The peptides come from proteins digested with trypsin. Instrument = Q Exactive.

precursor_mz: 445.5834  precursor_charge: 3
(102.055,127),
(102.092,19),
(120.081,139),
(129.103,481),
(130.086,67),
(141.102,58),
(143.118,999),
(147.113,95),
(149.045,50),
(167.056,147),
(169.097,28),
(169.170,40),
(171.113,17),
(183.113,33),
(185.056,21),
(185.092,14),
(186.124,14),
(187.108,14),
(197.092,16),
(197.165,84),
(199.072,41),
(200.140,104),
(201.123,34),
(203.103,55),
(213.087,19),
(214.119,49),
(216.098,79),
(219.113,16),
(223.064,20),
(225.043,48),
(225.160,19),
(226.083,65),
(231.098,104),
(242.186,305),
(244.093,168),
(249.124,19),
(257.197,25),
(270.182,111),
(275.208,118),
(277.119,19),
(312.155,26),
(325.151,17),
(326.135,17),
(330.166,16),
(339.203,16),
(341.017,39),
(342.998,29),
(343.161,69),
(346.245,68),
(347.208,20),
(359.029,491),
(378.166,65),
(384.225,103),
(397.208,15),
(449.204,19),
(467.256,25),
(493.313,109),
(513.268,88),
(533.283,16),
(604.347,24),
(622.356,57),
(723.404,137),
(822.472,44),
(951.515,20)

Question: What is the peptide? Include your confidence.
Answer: (cam)-LVNEVTEFAKK (probable)

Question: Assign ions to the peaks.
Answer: immonium E = 102.06, immonium F = 120.08, y1-18 = 129.10, y1-17 = 130.09, a1 = 143.12, y1 = 147.11, b1 = 171.11, internal VT-18 = 183.11, internal VN-28 = 186.12, internal AK = 200.14, internal VT = 201.12, internal TE-28 = 203.10, internal TE-18 = 213.09, internal VN = 214.12, internal NE-28 = 216.10, internal FA = 219.11, internal NE-18 = 226.08, internal TE = 231.10, a2 = 242.19, internal NE = 244.09, internal EF-28 = 249.12, y2-18 = 257.20, b2 = 270.18, y2 = 275.21, internal EF = 277.12, internal EVT-18 = 312.16, internal VNE-18 = 325.15, internal EVT = 330.17, internal VNE = 343.16, y3 = 346.25, internal FAK = 347.21, internal TEF = 378.17, b3 = 384.23, internal TEFA = 449.20, y8-18^2+ = 467.26, y4 = 493.31, b4 = 513.27, y9^2+ = 533.28, y5-18 = 604.35, y5 = 622.36, y6 = 723.40, y7 = 822.47, y8 = 951.52